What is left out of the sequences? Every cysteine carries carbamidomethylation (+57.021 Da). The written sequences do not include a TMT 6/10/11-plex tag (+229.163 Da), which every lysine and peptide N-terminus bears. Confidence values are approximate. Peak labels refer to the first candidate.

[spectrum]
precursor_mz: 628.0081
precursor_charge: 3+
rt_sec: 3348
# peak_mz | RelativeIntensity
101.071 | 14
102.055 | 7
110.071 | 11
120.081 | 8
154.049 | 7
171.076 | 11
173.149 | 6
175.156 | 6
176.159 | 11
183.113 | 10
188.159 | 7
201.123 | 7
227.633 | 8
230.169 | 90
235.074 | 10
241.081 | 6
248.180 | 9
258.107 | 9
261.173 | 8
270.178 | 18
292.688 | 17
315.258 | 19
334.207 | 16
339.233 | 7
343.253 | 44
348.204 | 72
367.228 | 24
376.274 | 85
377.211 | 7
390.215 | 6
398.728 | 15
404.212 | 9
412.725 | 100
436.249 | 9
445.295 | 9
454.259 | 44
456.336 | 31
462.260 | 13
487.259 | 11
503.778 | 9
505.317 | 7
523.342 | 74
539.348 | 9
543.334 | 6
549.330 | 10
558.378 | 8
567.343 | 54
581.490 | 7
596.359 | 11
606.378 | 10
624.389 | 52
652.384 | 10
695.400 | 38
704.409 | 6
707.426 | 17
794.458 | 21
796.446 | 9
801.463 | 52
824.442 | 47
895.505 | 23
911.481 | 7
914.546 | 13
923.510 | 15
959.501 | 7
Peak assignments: 376.274 -> y(1) +K, 523.342 -> y(2) +F, 624.389 -> y(3) +T, 959.501 -> y(6) +TSM(+15.99), 367.228 -> b(1) +H, 454.259 -> b(2) +S, 227.633 -> b(2)++, 567.343 -> b(3) +L, 695.400 -> b(4) +Q, 348.204 -> b(4)++, 824.442 -> b(5) +E, 412.725 -> b(5)++, 923.510 -> b(6) +V, 462.260 -> b(6)++, 606.378 -> y(3)-H2O, 707.426 -> y(4)-CH4SO, 377.211 -> y(4)-H2O++, 794.458 -> y(5)-CH4SO, 895.505 -> y(6)-CH4SO, 436.249 -> b(2)-H2O, 549.330 -> b(3)-H2O, 404.212 -> b(5)-NH3++, 503.778 -> b(7)-H2O++, 339.233 -> a(1), 539.348 -> a(3), 796.446 -> a(5), 183.113 -> int SL-H2O, 201.123 -> int SL, 235.074 -> int SM(+15.99), 258.107 -> int QE, 101.071 -> immonium Q, 102.055 -> immonium E, 110.071 -> immonium H, 120.081 -> immonium F, 230.169 -> intact tag
Best candidate: HSLQEVTSM(+15.99)TFK
P(correct): 99%
Formula: C77[13C]8H138N18[15N]2O25S
Bonds covered: 9 of 11
Protein: Phosphatidylinositol 3,4,5-trisphosphate 5-phosphatase 1 (Inpp5d, Q9ES52)
Protein positions: 470-481
Organism: Mus musculus

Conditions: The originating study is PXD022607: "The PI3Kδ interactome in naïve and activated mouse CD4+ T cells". The biological material was derived from Mus musculus. Conditions of this sample: material: CD4+ T cell blasts; extract: streptavidin affinity purification; mixed: p110δ-AviTag vs control pull-down, unstimulated vs TCR-stimulated. Cleaved with trypsin. Data were collected with HCD fragmentation on Q Exactive Plus.